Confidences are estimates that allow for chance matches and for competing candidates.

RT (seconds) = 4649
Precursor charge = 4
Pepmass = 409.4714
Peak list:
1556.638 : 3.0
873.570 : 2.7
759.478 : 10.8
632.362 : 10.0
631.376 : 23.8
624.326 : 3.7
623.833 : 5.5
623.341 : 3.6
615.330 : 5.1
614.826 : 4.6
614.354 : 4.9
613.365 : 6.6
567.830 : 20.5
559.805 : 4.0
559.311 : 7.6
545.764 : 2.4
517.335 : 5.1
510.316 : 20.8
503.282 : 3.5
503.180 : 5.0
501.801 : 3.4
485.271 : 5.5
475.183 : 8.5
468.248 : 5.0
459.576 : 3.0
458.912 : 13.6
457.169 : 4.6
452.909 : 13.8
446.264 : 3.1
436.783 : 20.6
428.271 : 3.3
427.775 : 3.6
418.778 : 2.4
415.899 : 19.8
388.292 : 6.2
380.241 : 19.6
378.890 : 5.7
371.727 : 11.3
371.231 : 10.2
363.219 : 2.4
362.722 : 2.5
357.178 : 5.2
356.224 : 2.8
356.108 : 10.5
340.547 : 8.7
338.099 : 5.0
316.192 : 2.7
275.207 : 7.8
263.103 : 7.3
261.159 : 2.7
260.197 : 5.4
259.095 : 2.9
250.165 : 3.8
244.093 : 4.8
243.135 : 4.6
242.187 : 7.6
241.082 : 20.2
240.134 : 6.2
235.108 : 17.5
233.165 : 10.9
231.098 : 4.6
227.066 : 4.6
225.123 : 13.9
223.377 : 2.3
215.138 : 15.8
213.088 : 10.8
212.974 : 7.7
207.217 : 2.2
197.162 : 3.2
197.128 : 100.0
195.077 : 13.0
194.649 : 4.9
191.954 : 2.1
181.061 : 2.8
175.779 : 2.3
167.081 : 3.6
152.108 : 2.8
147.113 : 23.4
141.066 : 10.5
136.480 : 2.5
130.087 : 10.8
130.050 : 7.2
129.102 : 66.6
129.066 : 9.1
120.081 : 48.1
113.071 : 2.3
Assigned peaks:
| m/z | ion |
|---|---|
| 147.113 | y1 +K |
| 275.207 | y2 +K |
| 388.292 | y3 +L |
| 194.649 | y3++ |
| 517.335 | y4 +E |
| 631.376 | y5 +N |
| 316.192 | y5++ |
| 759.478 | y6 +K |
| 380.241 | y6++ |
| 436.783 | y7++ +I |
| 510.316 | y8++ +F |
| 340.547 | y8+++ |
| 567.830 | y9++ +D |
| 378.890 | y9+++ |
| 243.135 | b2 +EL |
| 129.102 | y1-H2O |
| 130.087 | y1-NH3 |
| 250.165 | y4-H2O++ |
| 613.365 | y5-H2O |
| 614.354 | y5-NH3 |
| 371.231 | y6-H2O++ |
| 371.727 | y6-NH3++ |
| 427.775 | y7-H2O++ |
| 428.271 | y7-NH3++ |
| 501.801 | y8-NH3++ |
| 559.311 | y9-NH3++ |
| 623.341 | y10-H2O++ |
| 623.833 | y10-NH3++ |
| 225.123 | b2-H2O |
| 215.138 | a2 |
| 231.098 | internal EE-CO |
| 233.165 | internal FI-CO |
| 235.108 | internal DF-CO |
| 241.082 | internal EE-H2O |
| 242.187 | internal IK |
| 244.093 | internal NE |
| 259.095 | internal EE |
| 261.159 | internal FI |
| 263.103 | internal DF |
| 357.178 | internal NEL |
| 485.271 | internal IKNE |
| 120.081 | immonium F |
ID: ELEEDFIKNELKK
Confidence: confident
PTMs: none
Calculated mass: 1633.8563 Da
Taxon: Bos taurus
Observed mass: 1633.856 Da

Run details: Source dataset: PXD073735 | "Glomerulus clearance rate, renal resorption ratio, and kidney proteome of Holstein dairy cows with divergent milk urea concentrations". Source species: Bos taurus. Recorded for this sample: strain: German Holstein; material: kidney cortex and medulla; medium: total mixed ration, 15% crude protein. The protease here was trypsin. Acquisition was done on Q Exactive HF.